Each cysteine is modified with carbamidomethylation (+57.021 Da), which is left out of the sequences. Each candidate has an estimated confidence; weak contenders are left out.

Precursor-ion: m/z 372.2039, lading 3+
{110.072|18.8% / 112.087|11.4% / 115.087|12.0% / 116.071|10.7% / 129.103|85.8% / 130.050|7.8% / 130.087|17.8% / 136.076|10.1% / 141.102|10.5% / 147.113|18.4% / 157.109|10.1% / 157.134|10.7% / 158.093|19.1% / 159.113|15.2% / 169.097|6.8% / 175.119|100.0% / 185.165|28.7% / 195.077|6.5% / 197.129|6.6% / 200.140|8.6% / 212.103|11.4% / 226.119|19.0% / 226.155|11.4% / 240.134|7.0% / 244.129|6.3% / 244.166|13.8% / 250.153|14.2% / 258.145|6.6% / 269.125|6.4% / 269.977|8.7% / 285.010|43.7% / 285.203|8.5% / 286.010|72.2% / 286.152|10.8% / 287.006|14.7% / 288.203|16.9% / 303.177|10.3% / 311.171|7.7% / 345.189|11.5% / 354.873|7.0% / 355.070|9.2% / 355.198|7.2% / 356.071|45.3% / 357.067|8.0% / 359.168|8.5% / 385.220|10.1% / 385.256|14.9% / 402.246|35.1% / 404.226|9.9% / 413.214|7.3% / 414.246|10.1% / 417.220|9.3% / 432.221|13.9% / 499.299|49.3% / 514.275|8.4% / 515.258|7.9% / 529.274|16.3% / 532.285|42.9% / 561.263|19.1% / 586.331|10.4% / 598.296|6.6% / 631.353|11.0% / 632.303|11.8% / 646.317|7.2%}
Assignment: RKEDSPNLR - 99%
Modifications: none
Chemical formula: C45H79N17O16
Monoisotopic mass: 1113.5891 Da
Error: +0.7 ppm
Backbone bonds with an ion: 7 of 8
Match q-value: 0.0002
From protein: Glutathione S-transferase omega-1 (Gsto1, O09131)
Protein positions: 135-143
Species: Mus musculus
Precursor neutral mass: 1113.590 Da
Residues whose order the peaks leave open: R1-K2
Assignments:
* 175.12 = y(1)
* 288.20 = y(2)
* 402.25 = y(3)
* 499.30 = y(4)
* 250.15 = y(4)^2
* 586.33 = y(5)
* 285.20 = b(2)
* 414.25 = b(3)
* 529.27 = b(4)
* 157.11 = y(1)-H2O
* 158.09 = y(1)-NH3
* 385.22 = y(3)-NH3
* 598.30 = b(5)-H2O
* 112.09 = Imm-R-NH3

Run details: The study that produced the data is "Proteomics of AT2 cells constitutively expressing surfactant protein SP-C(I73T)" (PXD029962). Species sampled: Mus musculus. Conditions of this sample: strain: C57BL/6J; material: isolated lung alveolar type 2 cells; genotype: Sftpc I73T knock-in with Emc3 deletion in AT2 cells (I73T/CreERT;Emc3 flox/flox). Protease: trypsin. MS/MS on Q Exactive HF, fragmentation by HCD.